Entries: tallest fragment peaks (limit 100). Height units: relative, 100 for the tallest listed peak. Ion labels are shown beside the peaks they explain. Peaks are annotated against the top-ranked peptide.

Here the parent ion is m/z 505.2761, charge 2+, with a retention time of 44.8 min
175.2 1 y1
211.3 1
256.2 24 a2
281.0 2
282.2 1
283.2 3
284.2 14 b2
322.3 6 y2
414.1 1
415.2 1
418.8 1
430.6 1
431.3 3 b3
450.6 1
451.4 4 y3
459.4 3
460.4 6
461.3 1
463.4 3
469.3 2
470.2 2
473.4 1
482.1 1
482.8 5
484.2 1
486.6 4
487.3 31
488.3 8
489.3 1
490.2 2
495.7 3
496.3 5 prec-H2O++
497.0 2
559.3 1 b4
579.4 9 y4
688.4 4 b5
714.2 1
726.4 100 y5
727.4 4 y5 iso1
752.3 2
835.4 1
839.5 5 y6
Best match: (cam)-ILFQEFR
Assignment confidence: 85%
Chemical formula: C48H72N12O12; Explained intensity: 66%; Bonds covered: 6 of 6; Protein's organism: Mus musculus; Order not shown by the fragments: none

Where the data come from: Biological source: Mus musculus. Sample conditions: material: heart ventricle lysate; treatment: anti-RyR2 antibody. For digestion, trypsin was used. Note that the data were acquired on LTQ Orbitrap Discovery with CID fragmentation. MS2 resolution: low (0.5 m/z tolerance).